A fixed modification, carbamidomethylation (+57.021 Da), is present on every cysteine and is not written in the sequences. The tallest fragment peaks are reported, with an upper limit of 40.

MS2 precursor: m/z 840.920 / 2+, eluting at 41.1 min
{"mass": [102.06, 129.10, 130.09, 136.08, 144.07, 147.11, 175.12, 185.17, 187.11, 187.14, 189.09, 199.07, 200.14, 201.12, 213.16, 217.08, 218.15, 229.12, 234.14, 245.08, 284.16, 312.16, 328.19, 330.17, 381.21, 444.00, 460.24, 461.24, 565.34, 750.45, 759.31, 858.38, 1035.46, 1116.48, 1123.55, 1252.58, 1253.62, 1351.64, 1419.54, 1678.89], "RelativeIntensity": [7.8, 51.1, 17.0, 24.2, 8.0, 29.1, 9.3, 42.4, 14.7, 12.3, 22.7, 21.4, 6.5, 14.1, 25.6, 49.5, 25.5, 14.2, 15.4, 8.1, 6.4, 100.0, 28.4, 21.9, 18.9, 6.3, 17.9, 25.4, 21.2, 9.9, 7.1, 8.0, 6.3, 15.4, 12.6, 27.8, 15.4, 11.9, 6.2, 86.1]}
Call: DTIVEDEEGKALYAK [0.99]
Theoretical neutral mass: 1679.8254 Da
Cleavages seen: 8 of 14
Protein match: 5'-Nucleotidase C-terminal domain-containing protein (HMPREF9195_01411, A0AA87NRB0)
Protein positions: 321-335
Neutral mass: 1679.825 Da
Order not fixed by the main ion series: D1-T2, V4-E5, D6-E8, G9-K10, A11-L12
Ion assignments: 147.11 (y1), 218.15 (y2), 381.21 (y3), 565.34 (y5), 750.45 (y7), 1123.55 (y10), 217.08 (b2), 330.17 (b3), 129.10 (y1-H2O), 130.09 (y1-NH3), 200.14 (y2-H2O), 201.12 (y2-NH3), 199.07 (b2-H2O), 312.16 (b3-H2O), 189.09 (a2), 185.17 (int. IV-CO), 213.16 (int. IV), 229.12 (int. VE), 245.08 (int. ED), 102.06 (immonium E), 136.08 (immonium Y)

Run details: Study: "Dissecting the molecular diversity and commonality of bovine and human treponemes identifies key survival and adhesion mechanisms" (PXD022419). Conditions of this sample: material: cell pellet. The digesting enzyme was trypsin. Measured on Q Exactive.